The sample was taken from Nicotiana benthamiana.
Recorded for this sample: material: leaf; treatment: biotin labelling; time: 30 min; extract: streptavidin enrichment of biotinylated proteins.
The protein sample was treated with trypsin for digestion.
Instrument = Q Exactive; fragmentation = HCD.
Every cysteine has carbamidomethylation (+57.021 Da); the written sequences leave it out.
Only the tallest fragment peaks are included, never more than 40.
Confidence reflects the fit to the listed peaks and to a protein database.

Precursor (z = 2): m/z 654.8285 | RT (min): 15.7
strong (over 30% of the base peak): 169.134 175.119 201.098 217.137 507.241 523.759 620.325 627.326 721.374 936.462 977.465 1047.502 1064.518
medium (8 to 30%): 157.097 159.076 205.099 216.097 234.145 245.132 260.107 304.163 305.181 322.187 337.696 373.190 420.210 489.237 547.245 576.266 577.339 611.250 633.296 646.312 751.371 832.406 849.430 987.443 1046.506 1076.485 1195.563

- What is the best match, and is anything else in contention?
  IMQSQTLSDASK 0.99

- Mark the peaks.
  159.076 = internal AS, 216.097 = internal QS, 217.137 = a2, 234.145 = y2, 245.132 = b2, 260.107 = internal MQ, 305.181 = y3, 373.190 = b3, 420.210 = y4, 507.241 = y5, 523.759 = y10-H2O^2, 620.325 = y6, 646.312 = prec-NH3^2, 721.374 = y7, 832.406 = y8-NH3, 849.430 = y8, 936.462 = y9, 987.443 = b9-NH3, 1046.506 = y10-H2O, 1047.502 = y10-NH3, 1064.518 = y10, 1195.563 = y11

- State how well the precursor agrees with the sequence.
  A theoretical m/z of 654.8268 puts the error at +2.5 ppm.